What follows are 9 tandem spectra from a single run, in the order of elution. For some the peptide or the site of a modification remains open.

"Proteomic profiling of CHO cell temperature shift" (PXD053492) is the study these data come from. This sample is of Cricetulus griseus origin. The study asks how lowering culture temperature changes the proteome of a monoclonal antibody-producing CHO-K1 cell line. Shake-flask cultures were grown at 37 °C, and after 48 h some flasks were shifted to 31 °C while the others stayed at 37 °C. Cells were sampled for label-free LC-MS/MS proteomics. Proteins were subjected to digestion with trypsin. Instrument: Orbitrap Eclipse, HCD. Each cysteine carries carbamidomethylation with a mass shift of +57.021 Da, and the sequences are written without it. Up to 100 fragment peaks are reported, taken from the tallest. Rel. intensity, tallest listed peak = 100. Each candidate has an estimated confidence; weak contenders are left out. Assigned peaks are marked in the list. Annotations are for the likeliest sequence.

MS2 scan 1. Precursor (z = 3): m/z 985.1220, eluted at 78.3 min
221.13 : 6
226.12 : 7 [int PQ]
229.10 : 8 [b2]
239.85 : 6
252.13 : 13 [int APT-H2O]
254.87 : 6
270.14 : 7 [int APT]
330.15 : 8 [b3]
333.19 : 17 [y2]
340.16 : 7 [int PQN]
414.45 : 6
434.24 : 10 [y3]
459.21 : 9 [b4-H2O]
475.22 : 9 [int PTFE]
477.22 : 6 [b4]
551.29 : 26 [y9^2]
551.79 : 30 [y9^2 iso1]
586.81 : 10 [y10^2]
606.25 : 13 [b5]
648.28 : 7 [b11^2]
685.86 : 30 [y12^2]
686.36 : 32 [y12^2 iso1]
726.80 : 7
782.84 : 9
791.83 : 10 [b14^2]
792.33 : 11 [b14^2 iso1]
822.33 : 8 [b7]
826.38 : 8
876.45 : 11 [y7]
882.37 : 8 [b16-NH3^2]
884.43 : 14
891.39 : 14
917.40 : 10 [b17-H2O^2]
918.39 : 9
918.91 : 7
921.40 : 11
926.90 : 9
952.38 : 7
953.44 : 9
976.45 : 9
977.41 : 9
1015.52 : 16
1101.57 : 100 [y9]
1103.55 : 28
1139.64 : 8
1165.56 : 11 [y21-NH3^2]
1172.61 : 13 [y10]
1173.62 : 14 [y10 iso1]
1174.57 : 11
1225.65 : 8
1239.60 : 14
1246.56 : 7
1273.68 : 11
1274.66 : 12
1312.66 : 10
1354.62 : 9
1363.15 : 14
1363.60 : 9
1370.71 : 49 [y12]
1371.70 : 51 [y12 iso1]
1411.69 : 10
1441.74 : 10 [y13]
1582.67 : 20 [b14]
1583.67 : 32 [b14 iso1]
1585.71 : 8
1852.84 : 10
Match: MPTFESEETKDSEAPTAPQNSQLTWK selected as M+1 (0.99)
Explained intensity: 65%

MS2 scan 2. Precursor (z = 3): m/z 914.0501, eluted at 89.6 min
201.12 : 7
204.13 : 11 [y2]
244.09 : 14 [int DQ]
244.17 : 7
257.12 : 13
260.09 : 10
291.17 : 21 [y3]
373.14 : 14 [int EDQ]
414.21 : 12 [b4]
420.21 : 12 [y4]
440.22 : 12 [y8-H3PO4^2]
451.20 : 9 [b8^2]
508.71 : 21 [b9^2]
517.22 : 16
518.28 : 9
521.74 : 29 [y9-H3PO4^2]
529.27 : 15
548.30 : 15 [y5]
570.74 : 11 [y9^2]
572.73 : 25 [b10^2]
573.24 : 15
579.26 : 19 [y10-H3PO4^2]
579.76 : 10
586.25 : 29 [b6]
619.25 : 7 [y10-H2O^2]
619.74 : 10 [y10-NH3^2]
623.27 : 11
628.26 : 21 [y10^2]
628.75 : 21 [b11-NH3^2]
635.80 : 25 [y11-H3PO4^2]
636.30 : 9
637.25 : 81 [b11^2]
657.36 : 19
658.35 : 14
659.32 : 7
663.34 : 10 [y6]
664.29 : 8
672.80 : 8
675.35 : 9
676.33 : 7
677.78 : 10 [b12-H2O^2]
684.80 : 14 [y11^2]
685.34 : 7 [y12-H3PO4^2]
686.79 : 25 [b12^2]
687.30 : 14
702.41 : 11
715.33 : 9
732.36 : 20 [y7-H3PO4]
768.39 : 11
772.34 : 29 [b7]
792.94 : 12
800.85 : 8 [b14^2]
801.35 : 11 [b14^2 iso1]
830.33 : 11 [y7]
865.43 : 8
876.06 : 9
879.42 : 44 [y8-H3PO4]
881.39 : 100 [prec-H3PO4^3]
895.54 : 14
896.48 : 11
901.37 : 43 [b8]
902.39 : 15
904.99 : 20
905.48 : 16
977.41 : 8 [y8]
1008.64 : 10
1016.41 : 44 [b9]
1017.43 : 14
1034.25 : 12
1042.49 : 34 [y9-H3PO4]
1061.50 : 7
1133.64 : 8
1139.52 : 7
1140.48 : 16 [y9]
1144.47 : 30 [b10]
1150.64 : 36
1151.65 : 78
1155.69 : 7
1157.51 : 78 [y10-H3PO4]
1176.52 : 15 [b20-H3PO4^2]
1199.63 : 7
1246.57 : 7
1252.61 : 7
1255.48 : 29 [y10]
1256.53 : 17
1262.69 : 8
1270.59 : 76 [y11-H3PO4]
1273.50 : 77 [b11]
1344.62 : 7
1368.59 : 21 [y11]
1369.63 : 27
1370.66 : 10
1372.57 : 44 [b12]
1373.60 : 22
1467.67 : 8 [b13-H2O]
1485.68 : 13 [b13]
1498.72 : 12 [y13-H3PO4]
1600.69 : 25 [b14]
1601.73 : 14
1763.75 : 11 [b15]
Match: GRAEGDWEDQEVLDYFS[Phospho]DKESGK (0.99)
Explained intensity: 67%

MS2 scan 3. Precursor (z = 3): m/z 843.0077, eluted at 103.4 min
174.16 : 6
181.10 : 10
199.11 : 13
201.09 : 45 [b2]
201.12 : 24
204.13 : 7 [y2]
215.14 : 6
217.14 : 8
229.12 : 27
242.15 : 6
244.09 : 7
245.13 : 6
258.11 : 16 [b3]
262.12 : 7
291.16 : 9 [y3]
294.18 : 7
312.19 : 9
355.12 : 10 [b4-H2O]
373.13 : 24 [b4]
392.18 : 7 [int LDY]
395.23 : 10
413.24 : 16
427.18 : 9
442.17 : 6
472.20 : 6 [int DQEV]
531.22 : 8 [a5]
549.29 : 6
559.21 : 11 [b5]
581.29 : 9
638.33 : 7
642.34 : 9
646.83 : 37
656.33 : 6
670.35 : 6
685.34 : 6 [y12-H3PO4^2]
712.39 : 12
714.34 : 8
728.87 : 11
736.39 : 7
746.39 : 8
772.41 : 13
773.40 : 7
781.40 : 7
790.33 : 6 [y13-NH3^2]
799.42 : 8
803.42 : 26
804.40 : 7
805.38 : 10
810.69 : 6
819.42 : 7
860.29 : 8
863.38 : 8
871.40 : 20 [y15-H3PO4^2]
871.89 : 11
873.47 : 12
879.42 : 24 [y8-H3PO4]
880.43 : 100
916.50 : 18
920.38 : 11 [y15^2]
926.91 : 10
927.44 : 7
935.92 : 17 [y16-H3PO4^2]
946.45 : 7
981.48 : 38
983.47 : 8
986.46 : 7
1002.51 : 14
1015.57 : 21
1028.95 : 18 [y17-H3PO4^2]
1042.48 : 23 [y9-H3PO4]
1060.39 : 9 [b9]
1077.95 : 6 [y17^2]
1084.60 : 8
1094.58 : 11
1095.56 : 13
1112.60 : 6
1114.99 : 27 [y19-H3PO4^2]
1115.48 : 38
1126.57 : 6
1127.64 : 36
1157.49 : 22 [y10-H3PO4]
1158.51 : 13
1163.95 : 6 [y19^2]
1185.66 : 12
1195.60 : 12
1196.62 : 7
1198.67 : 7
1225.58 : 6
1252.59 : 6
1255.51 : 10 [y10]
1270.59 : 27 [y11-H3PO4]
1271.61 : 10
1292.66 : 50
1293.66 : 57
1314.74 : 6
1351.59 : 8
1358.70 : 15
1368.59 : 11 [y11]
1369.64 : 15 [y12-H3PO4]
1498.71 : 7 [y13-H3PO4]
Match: AEGDWEDQEVLDYFS[Phospho]DKESGK (0.80); or AEGDWEDQEVLDYFSDKES[Phospho]GK (0.05)
Same sequence; the site is what is uncertain.

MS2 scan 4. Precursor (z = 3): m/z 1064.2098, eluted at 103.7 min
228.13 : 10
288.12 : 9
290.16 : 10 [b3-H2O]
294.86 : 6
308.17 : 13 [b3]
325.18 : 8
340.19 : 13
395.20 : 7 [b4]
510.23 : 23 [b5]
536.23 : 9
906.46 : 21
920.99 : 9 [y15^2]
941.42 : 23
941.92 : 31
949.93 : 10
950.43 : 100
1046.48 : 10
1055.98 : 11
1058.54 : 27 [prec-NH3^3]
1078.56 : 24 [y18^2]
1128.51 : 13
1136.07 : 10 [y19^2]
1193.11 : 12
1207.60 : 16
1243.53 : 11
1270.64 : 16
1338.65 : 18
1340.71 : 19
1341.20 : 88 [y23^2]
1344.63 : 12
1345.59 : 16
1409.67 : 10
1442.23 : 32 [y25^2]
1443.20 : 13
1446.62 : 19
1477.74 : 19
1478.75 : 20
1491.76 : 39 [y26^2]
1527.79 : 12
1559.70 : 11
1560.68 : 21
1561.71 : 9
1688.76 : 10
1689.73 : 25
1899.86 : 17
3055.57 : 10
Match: HAVSDPSILDSLDLN[Deamidated]ENEREVLINNINR (0.20); or HAVSDPSILDSLDLNENEREVLINN[Deamidated]INR (0.20); or HAVSDPSILDSLDLNENEREVLIN[Deamidated]NINR (0.15); or HAVSDPSILDSLDLNEN[Deamidated]EREVLINNINR (0.15)
Same sequence; the site is what is uncertain.

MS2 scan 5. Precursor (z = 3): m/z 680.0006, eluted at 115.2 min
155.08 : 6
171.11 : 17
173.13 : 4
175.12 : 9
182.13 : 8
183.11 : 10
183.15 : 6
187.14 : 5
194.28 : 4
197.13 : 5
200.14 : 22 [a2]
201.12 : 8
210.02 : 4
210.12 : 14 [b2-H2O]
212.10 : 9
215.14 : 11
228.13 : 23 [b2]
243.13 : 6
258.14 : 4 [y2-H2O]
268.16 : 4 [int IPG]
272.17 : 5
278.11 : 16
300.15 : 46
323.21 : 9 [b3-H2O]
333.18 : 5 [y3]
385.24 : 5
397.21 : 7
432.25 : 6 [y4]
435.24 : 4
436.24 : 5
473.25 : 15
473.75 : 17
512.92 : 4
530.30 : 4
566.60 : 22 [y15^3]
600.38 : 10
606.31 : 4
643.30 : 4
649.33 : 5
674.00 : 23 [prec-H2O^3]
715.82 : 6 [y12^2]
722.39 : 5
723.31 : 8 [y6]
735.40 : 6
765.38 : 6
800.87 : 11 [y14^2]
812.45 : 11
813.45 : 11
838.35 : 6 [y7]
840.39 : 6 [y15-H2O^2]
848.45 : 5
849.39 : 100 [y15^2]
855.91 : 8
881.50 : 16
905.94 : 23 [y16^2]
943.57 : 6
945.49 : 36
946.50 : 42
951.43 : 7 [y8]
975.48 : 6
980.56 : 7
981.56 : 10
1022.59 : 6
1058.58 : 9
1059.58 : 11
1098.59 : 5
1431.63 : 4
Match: QVIPGLEQSLLDMCVGEK with a sodium ion in place of a proton (+21.982 Da); the site is not settled (0.90)

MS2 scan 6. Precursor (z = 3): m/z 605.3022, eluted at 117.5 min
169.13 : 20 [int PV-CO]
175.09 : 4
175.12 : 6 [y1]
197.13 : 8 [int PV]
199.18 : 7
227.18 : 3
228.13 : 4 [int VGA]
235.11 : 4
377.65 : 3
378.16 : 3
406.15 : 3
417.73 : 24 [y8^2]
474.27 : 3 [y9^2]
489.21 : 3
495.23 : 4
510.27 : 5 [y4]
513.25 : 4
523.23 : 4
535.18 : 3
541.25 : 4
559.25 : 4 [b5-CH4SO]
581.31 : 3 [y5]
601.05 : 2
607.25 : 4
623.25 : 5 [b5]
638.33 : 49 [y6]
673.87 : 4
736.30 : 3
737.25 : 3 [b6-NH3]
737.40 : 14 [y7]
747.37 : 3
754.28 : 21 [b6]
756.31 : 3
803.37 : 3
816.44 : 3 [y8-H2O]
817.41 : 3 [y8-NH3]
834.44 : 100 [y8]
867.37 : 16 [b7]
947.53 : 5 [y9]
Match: AM[Oxidation]QEFMILPVGASTFR (0.60); or AMQEFM[Oxidation]ILPVGASTFR (0.35)
Same sequence; the site is what is uncertain.

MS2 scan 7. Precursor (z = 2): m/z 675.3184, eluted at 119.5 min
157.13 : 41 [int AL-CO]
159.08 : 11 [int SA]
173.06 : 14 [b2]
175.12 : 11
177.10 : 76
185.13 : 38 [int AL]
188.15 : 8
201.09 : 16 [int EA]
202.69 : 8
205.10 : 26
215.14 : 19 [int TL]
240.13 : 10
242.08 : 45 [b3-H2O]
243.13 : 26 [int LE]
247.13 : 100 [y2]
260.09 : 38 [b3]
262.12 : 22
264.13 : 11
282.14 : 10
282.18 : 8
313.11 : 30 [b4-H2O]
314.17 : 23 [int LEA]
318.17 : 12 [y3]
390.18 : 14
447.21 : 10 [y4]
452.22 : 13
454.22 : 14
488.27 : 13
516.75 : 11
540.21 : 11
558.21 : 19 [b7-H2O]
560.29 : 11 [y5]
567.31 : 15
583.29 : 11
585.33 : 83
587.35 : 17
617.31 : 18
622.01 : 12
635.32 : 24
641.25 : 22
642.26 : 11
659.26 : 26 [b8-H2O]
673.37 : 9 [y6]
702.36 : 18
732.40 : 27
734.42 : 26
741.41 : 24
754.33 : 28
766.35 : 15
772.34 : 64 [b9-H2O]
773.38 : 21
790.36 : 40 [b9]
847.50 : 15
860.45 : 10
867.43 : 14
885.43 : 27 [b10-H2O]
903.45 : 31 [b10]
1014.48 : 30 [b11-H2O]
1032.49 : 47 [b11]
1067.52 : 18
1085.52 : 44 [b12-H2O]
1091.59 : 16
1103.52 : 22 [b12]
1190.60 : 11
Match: DGSASGTTLLEALD (0.99)
Explained intensity: 52% | Cleavage: one end was not made by the enzyme

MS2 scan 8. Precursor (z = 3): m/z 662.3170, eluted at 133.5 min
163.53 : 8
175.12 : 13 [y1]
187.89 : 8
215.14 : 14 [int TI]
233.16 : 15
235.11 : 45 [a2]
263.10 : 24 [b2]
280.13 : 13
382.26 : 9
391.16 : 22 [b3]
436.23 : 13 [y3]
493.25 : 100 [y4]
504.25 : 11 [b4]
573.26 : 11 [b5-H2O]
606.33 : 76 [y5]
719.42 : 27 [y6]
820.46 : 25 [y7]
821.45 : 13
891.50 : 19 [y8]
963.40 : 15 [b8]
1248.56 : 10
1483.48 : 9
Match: DFQLSDQEMATILGFNR (0.99)
Explained intensity: 83% | Cleavage: one end was not made by the enzyme

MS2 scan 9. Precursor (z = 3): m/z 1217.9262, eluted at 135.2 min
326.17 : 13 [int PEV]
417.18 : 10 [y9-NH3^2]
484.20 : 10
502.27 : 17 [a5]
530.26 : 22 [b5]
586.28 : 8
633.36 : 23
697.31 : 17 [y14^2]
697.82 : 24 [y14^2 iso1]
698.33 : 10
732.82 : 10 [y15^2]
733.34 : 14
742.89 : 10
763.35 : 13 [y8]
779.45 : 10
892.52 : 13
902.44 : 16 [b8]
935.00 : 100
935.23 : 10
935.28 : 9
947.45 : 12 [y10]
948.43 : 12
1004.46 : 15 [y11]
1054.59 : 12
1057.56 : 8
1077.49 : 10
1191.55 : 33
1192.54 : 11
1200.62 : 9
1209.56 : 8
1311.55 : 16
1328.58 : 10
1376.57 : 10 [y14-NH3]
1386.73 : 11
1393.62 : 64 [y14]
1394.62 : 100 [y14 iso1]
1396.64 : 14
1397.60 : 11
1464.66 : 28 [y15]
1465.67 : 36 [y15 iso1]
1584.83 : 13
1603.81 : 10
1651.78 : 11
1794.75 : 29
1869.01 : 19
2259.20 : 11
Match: GFPEVPFQPTSVVVVTWESVAPYEGPSGSSAQEGK selected as M+2 (0.60)